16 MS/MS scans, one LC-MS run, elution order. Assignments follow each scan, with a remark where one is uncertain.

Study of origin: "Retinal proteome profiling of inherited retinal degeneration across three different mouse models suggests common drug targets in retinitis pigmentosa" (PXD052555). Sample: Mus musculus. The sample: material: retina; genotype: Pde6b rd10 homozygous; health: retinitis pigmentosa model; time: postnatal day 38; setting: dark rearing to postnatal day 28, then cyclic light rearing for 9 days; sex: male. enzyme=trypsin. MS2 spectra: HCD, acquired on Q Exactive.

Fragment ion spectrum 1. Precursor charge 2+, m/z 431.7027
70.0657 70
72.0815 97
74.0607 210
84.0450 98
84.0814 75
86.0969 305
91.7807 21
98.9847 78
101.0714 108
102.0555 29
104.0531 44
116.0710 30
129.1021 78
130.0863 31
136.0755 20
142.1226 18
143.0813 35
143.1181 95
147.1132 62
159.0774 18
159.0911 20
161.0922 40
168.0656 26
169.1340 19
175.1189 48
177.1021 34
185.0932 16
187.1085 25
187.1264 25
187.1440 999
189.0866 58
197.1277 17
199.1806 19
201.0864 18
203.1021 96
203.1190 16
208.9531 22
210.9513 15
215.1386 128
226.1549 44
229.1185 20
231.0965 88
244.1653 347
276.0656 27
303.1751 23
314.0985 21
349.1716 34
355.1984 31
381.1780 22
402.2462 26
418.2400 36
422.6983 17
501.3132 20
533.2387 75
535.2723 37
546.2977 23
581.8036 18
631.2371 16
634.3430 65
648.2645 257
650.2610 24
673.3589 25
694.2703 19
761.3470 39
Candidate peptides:
  TLDC(+57.02)EPK	99%
Modified residues: carbamidomethylation on C4
Formula: C35H59N9O14S
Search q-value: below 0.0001
Observed mass: 861.391 Da
Peak assignments: 147.1132 is y1, 244.1653 is y2, 533.2387 is y4, 648.2645 is y5, 761.3470 is y6, 381.1780 is y6++, 215.1386 is b2, 129.1021 is y1-H2O, 130.0863 is y1-NH3, 226.1549 is y2-H2O, 355.1984 is y3-H2O, 631.2371 is y5-NH3, 197.1277 is b2-H2O, 74.0607 is a1, 187.1440 is a2, 422.6983 is prec-H2O++, 229.1185 is int LD, 276.0656 is int DC(+57.02), 70.0657 is imm. P, 84.0450 is imm. E-H2O, 84.0814 is imm. K-NH3, 86.0969 is imm. L/I, 102.0555 is imm. E

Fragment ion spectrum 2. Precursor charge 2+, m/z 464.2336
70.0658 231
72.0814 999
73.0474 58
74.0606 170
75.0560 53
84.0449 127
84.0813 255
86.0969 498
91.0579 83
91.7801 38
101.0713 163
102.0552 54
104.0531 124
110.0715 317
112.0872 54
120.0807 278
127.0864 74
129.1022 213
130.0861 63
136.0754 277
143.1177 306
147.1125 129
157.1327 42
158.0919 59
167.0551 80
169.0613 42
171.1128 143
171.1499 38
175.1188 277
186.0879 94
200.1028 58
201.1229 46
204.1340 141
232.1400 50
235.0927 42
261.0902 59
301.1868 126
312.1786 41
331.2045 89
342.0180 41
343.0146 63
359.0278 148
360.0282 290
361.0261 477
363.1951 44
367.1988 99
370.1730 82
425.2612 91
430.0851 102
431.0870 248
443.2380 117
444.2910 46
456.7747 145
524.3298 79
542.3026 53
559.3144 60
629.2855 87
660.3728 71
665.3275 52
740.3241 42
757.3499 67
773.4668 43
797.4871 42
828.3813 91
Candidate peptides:
  VAQFDYGK	99%
Modified residues: none
Formula: C43H62N10O13
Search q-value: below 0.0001
Observed mass: 926.453 Da
Peak assignments: 147.1125 is y1, 204.1340 is y2, 367.1988 is y3, 629.2855 is y5, 757.3499 is y6, 828.3813 is y7, 171.1128 is b2, 129.1022 is y1-H2O, 130.0861 is y1-NH3, 740.3241 is y6-NH3, 370.1730 is y6-H2O++, 143.1177 is a2, 72.0814 is imm. V, 84.0449 is imm. Q-NH3, 84.0813 is imm. K-NH3, 101.0713 is imm. Q, 120.0807 is imm. F, 136.0754 is imm. Y

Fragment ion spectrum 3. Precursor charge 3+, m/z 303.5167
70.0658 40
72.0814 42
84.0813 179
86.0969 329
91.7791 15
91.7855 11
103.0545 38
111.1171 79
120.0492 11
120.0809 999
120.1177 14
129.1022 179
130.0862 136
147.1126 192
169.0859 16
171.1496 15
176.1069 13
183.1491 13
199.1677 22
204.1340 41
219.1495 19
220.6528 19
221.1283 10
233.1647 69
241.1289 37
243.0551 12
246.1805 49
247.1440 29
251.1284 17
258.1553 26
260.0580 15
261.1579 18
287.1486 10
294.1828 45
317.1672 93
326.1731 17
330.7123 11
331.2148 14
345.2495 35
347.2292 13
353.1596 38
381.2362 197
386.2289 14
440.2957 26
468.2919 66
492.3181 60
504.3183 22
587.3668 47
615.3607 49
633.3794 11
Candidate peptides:
  FTRPLFK	99%
Modified residues: none
Formula: C45H69N11O9
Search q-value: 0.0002
Observed mass: 907.528 Da
Peak assignments: 147.1126 is y1, 294.1828 is y2, 204.1340 is y3++, 504.3183 is y4, 330.7123 is y5++, 381.2362 is y6++, 615.3607 is b5, 129.1022 is y1-H2O, 130.0862 is y1-NH3, 221.1283 is a2, 587.3668 is a5, 233.1647 is int LF-CO, 258.1553 is int TR, 261.1579 is int LF, 468.2919 is int TRPL, 70.0658 is imm. P, 84.0813 is imm. K-NH3, 86.0969 is imm. L/I, 120.0809 is imm. F

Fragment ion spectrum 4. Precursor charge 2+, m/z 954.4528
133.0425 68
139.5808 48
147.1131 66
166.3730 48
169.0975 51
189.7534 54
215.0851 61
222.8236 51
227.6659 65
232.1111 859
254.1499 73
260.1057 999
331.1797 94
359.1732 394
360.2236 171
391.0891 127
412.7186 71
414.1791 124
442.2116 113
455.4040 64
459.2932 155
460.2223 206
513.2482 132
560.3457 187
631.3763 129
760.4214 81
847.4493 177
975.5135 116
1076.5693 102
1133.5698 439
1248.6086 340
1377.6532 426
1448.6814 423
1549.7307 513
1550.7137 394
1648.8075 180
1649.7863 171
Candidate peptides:
  C(+57.02)VVTAEDGTQSEATVNVK	99%
Modified residues: carbamidomethylation on C1
Formula: C77H130N22O32S
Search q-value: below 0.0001
Observed mass: 1906.891 Da
Peak assignments: 147.1131 is y1, 360.2236 is y3, 459.2932 is y4, 560.3457 is y5, 631.3763 is y6, 760.4214 is y7, 847.4493 is y8, 975.5135 is y9, 1076.5693 is y10, 1133.5698 is y11, 1248.6086 is y12, 1377.6532 is y13, 1448.6814 is y14, 1549.7307 is y15, 1648.8075 is y16, 260.1057 is b2, 359.1732 is b3, 460.2223 is b4, 442.2116 is b4-H2O, 513.2482 is b5-H2O, 133.0425 is a1, 232.1111 is a2, 331.1797 is a3

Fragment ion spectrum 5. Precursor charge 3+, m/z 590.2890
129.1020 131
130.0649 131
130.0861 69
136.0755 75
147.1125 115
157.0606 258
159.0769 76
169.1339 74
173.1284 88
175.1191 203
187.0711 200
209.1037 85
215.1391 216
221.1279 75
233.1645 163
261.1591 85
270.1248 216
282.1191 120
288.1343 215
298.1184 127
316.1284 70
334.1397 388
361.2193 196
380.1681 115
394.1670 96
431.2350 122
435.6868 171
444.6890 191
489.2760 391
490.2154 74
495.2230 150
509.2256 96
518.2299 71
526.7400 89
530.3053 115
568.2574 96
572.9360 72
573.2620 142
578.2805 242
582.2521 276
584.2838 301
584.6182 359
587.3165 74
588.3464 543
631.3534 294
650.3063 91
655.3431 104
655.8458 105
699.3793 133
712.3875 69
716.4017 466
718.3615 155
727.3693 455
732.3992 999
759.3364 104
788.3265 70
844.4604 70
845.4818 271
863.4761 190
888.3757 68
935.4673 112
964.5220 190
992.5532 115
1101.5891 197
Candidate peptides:
  EWGSHAHTFQVQSVR	99%
Modified residues: none
Formula: C78H113N25O23
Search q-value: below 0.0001
Observed mass: 1767.845 Da
Peak assignments: 175.1191 is y1, 361.2193 is y3, 489.2760 is y4, 588.3464 is y5, 716.4017 is y6, 863.4761 is y7, 964.5220 is y8, 1101.5891 is y9, 655.3431 is y11++, 727.3693 is y13++, 316.1284 is b2, 699.3793 is y6-NH3, 718.3615 is y13-H2O++, 298.1184 is b2-H2O, 394.1670 is b7-H2O++, 888.3757 is b8-H2O, 444.6890 is b8-H2O++, 518.2299 is b9-H2O++, 582.2521 is b10-H2O++, 288.1343 is a2, 584.2838 is prec-H2O+++, 584.6182 is prec-NH3+++, 209.1037 is int HA, 282.1191 is int GSH, 655.8458 is y11++ isotope

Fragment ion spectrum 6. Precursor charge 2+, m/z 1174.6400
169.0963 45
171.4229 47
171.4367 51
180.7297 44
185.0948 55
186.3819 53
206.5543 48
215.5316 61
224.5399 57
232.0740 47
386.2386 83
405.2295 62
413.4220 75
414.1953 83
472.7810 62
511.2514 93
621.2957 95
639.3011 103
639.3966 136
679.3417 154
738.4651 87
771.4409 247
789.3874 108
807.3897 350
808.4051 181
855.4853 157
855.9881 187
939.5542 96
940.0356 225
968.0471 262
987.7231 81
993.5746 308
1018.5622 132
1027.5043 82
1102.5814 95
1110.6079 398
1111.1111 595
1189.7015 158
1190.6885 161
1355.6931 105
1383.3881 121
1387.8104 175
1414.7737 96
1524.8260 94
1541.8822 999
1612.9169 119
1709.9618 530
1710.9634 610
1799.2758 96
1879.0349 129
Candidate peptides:
  GAPSTGPAPAPGPTPVPASVPRPAAK	90%
Modified residues: none
Formula: C105H170N30O31
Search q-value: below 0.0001
Observed mass: 2347.265 Da
Peak assignments: 386.2386 is y4, 639.3966 is y6, 738.4651 is y7, 993.5746 is y10, 1189.7015 is y12, 1387.8104 is y14, 1541.8822 is y16, 771.4409 is y16++, 1612.9169 is y17, 1709.9618 is y18, 855.4853 is y18++, 968.0471 is y21++, 1018.5622 is y22++, 1110.6079 is y24++, 414.1953 is b5, 639.3011 is b8, 807.3897 is b10, 1355.6931 is b16, 1524.8260 is y16-NH3, 621.2957 is b8-H2O, 789.3874 is b10-H2O, 169.0963 is int AP, 511.2514 is int PSTGPA, 855.9881 is y18++ isotope, 1111.1111 is y24++ isotope, 1710.9634 is y18 isotope

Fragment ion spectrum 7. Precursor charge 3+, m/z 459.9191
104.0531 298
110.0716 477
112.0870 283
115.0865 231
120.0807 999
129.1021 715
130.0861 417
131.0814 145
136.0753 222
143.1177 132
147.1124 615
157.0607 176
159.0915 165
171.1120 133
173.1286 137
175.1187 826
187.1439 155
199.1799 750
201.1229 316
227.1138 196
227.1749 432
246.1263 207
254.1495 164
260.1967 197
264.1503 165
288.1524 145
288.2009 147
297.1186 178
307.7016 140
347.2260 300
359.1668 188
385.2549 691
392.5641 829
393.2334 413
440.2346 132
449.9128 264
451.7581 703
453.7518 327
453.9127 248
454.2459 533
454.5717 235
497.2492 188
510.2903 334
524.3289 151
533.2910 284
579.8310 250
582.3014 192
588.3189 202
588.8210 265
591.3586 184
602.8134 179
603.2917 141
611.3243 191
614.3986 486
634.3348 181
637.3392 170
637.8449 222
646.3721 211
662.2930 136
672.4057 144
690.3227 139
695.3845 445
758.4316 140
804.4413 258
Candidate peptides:
  SDRLMSFRPIR	99%
Modified residues: none
Formula: C59H100N20O16S
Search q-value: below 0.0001
Observed mass: 1376.735 Da
Peak assignments: 175.1187 is y1, 288.2009 is y2, 385.2549 is y3, 453.7518 is y7++, 510.2903 is y8++, 392.5641 is y9+++, 359.1668 is b3, 603.2917 is b5, 690.3227 is b6, 497.2492 is b8++, 524.3289 is y4-NH3, 758.4316 is y6-NH3, 579.8310 is y9-NH3++, 637.3392 is y10-NH3++, 453.9127 is prec-H2O+++, 454.2459 is prec-NH3+++, 104.0531 is imm. M, 112.0870 is imm. R-NH3, 120.0807 is imm. F, 637.8449 is y10-NH3++ isotope

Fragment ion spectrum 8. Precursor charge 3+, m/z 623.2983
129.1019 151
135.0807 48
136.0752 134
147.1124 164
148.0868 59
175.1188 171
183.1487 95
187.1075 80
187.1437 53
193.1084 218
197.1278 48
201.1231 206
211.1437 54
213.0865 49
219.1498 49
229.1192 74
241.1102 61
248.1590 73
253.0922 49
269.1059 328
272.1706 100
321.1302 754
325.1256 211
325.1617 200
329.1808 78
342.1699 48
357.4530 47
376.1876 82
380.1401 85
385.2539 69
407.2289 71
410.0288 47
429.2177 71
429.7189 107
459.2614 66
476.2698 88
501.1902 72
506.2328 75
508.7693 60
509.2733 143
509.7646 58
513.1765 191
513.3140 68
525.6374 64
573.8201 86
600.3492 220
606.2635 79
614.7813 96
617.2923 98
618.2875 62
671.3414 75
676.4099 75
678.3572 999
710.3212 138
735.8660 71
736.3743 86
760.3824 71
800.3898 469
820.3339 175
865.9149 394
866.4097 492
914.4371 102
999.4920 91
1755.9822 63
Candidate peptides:
  HMEDPLEMERSPQLR	99%
Modified residues: none
Formula: C77H126N24O26S2
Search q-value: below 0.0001
Observed mass: 1866.873 Da
Peak assignments: 175.1188 is y1, 513.3140 is y4, 600.3492 is y5, 508.7693 is y8++, 678.3572 is y11++, 735.8660 is y12++, 800.3898 is y13++, 865.9149 is y14++, 269.1059 is b2, 513.1765 is b4, 999.4920 is y8-NH3, 380.1401 is b3-H2O, 241.1102 is a2, 617.2923 is prec-H2O+++, 736.3743 is y12++ isotope, 866.4097 is y14++ isotope

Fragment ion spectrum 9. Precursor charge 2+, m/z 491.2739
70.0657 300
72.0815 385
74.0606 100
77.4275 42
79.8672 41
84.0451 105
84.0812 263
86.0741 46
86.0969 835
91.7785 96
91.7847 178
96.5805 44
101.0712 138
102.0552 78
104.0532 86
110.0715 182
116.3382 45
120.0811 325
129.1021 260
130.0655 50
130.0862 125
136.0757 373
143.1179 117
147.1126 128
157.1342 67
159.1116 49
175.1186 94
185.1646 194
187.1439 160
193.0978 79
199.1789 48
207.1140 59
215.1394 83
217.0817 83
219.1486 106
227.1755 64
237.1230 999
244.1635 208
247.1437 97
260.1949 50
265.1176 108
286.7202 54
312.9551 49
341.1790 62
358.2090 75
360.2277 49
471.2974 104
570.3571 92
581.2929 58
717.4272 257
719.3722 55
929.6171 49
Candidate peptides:
  TYFVINPK	99%
Modified residues: none
Formula: C48H72N10O12
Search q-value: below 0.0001
Observed mass: 980.533 Da
Peak assignments: 147.1126 is y1, 244.1635 is y2, 358.2090 is y3, 471.2974 is y4, 570.3571 is y5, 717.4272 is y6, 265.1176 is b2, 129.1021 is y1-H2O, 130.0862 is y1-NH3, 341.1790 is y3-NH3, 74.0606 is a1, 237.1230 is a2, 219.1486 is int FV-CO, 247.1437 is int FV, 360.2277 is int FVI, 70.0657 is imm. P, 72.0815 is imm. V, 84.0812 is imm. K-NH3, 86.0969 is imm. L/I, 120.0811 is imm. F, 136.0757 is imm. Y

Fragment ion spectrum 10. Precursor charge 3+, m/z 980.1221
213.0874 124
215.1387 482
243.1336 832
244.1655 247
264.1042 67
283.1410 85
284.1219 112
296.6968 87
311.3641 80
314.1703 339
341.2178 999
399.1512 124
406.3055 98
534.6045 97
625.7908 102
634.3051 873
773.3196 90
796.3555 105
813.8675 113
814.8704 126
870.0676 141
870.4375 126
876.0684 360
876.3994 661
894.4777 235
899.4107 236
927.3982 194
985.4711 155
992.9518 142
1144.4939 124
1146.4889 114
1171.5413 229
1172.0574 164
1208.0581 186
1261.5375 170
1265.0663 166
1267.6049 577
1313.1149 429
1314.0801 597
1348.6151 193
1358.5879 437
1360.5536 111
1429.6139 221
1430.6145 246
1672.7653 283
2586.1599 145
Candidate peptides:
  LEAPDADELPRSDFDPGQDTYQHPPK	90%
Modified residues: none
Formula: C128H188N34O46
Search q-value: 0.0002
Observed mass: 2937.344 Da
Peak assignments: 244.1655 is y2, 341.2178 is y3, 870.4375 is y7, 985.4711 is y8, 1267.6049 is y11, 634.3051 is y11++, 992.9518 is y17++, 1171.5413 is y20++, 1348.6151 is y24++, 899.4107 is y24+++, 243.1336 is b2, 314.1703 is b3, 625.7908 is y11-NH3++, 813.8675 is y14-H2O++, 215.1387 is a2, 213.0874 is int PD, 283.1410 is int PGQ, 284.1219 is int APD, 399.1512 is int PDAD

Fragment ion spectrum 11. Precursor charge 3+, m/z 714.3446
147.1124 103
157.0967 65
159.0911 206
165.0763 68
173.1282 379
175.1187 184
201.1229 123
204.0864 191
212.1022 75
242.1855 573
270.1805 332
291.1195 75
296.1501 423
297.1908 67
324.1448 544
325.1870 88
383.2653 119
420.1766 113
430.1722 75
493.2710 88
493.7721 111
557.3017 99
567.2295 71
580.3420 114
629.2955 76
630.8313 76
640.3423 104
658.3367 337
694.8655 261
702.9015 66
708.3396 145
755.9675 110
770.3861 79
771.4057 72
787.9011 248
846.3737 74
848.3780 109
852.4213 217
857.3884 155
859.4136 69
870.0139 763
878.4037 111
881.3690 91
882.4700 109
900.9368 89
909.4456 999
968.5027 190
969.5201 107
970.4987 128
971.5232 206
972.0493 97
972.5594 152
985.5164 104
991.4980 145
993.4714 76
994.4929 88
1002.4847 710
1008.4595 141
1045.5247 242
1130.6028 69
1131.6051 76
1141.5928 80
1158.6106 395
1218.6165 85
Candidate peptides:
  HWNEWGAFQPQMQAVRR	99%
Modified residues: none
Formula: C96H137N31O24S
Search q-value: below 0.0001
Observed mass: 2140.012 Da
Peak assignments: 175.1187 is y1, 493.2710 is y8++, 557.3017 is y9++, 630.8313 is y10++, 694.8655 is y12++, 787.9011 is y13++, 852.4213 is y14++, 909.4456 is y15++, 1002.4847 is y16++, 324.1448 is b2, 567.2295 is b4, 881.3690 is b7, 968.5027 is y8-NH3, 900.9368 is y15-NH3++, 993.4714 is y16-H2O++, 420.1766 is b3-H2O, 296.1501 is a2, 708.3396 is prec-H2O+++, 430.1722 is int WNE, 159.0911 is imm. W

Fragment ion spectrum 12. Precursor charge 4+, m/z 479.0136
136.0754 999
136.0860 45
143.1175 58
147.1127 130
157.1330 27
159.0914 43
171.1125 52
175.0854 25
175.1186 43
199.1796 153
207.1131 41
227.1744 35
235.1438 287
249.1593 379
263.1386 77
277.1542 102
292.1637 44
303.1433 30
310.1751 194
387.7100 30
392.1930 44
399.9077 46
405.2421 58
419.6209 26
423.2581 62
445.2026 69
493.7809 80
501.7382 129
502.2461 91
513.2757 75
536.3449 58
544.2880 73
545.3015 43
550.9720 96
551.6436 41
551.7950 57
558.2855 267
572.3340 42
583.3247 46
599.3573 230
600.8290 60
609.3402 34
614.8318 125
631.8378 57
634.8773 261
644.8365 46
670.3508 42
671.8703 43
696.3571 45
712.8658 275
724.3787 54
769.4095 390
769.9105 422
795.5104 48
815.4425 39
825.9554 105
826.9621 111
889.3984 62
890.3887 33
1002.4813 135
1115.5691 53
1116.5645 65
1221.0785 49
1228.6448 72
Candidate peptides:
  VYLLYRPGHYDILYK	99%
Modified residues: none
Formula: C94H137N21O22
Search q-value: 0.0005
Observed mass: 1912.025 Da
Peak assignments: 147.1127 is y1, 310.1751 is y2, 423.2581 is y3, 536.3449 is y4, 712.8658 is y11++, 769.4095 is y12++, 513.2757 is y12+++, 825.9554 is y13++, 550.9720 is y13+++, 263.1386 is b2, 631.8378 is b10++, 292.1637 is y2-H2O, 544.2880 is y9-H2O++, 235.1438 is a2, 199.1796 is int LL-CO, 227.1744 is int LL, 249.1593 is int YL-CO, 277.1542 is int YL, 136.0754 is imm. Y, 769.9105 is y12++ isotope

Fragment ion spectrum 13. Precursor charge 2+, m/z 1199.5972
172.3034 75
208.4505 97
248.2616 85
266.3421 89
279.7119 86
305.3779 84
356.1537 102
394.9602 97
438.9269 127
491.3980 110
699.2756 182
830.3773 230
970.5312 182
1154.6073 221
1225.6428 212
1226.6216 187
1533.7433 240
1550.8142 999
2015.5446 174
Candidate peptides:
  AAEQM(+15.99)STLPIDAPSPLENLEQK	60%
Observed mass: 2397.180 Da
Peak assignments: 970.5312 is y8, 1154.6073 is y10, 1225.6428 is y11, 1550.8142 is y14, 830.3773 is b8-H2O

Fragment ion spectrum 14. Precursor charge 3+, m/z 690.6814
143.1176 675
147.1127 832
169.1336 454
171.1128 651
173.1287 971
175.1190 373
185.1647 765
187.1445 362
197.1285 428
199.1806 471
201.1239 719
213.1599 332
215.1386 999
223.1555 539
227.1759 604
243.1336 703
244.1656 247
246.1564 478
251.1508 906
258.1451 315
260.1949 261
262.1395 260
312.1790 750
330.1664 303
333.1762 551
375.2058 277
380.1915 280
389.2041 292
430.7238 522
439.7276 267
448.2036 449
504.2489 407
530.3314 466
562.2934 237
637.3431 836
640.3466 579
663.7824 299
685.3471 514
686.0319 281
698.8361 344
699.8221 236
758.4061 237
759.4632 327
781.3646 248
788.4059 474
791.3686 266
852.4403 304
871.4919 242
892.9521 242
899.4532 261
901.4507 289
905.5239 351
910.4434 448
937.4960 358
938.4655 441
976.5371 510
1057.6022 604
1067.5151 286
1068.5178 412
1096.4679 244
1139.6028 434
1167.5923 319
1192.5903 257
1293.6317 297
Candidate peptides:
  HLEIFHTEFQNLLDADK	99%
Modified residues: none
Formula: C94H140N24O29
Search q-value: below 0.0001
Observed mass: 2069.022 Da
Peak assignments: 147.1127 is y1, 262.1395 is y2, 333.1762 is y3, 448.2036 is y4, 788.4059 is y7, 1192.5903 is y10, 1293.6317 is y11, 910.4434 is y15++, 251.1508 is b2, 380.1915 is b3, 640.3466 is b5, 389.2041 is b6++, 439.7276 is b7++, 504.2489 is b8++, 698.8361 is b11++, 899.4532 is y8-NH3, 901.4507 is y15-H2O++, 430.7238 is b7-H2O++, 223.1555 is a2

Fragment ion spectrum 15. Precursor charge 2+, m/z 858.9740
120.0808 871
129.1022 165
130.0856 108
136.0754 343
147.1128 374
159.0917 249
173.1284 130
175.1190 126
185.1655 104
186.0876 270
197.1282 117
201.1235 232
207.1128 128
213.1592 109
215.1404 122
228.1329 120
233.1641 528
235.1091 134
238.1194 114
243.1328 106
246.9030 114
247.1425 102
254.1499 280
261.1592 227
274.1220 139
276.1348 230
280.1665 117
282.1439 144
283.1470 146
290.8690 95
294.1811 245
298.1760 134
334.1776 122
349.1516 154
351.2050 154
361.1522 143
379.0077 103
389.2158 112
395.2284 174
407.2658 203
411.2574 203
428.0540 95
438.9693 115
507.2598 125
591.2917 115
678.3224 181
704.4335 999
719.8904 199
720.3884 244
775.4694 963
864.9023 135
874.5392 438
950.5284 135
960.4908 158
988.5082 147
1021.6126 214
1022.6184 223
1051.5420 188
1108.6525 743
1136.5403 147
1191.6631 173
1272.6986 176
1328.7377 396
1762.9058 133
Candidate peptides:
  LFQGYSFVAPSILFK	99%
Modified residues: none
Formula: C86H125N17O20
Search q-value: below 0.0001
Observed mass: 1715.933 Da
Peak assignments: 147.1128 is y1, 294.1811 is y2, 407.2658 is y3, 704.4335 is y6, 775.4694 is y7, 874.5392 is y8, 1021.6126 is y9, 1108.6525 is y10, 1328.7377 is y12, 261.1592 is b2, 389.2158 is b3, 129.1022 is y1-H2O, 130.0856 is y1-NH3, 719.8904 is y13-H2O++, 720.3884 is y13-NH3++, 591.2917 is b5-H2O, 678.3224 is b6-H2O, 233.1641 is a2, 173.1284 is int SI-CO, 186.0876 is int QG, 201.1235 is int SI, 207.1128 is int SF-CO, 235.1091 is int SF, 247.1425 is int FV, 276.1348 is int FQ, 280.1665 is int PSI-H2O, 298.1760 is int PSI, 334.1776 is int SFV, 349.1516 is int QGY, 411.2574 is int PSIL, 120.0808 is imm. F, 136.0754 is imm. Y, 1022.6184 is y9 isotope

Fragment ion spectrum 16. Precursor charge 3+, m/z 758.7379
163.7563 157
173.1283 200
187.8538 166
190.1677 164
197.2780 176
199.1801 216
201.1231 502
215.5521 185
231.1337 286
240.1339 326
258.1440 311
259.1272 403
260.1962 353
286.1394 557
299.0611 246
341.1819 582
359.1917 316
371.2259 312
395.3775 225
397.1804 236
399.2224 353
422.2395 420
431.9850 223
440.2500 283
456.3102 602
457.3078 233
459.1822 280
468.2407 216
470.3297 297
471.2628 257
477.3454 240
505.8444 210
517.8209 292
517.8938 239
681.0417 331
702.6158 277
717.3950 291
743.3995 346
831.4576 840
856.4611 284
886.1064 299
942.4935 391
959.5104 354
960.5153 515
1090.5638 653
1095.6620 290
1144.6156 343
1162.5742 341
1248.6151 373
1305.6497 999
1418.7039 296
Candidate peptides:
  ASVTVLGDILGSAMQNTQDLLK	90%
Modified residues: none
Formula: C97H168N26O34S
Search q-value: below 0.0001
Observed mass: 2273.192 Da
Peak assignments: 260.1962 is y2, 831.4576 is y7, 959.5104 is y8, 1090.5638 is y9, 1248.6151 is y11, 1305.6497 is y12, 1418.7039 is y13, 258.1440 is b3, 359.1917 is b4, 743.3995 is b8, 856.4611 is b9, 942.4935 is y8-NH3, 471.2628 is y8-H2O++, 240.1339 is b3-H2O, 341.1819 is b4-H2O, 440.2500 is b5-H2O, 173.1283 is int VT-CO, 201.1231 is int VT, 286.1394 is int LGD, 371.2259 is int TVLG, 399.2224 is int LGDI, 459.1822 is int NTQD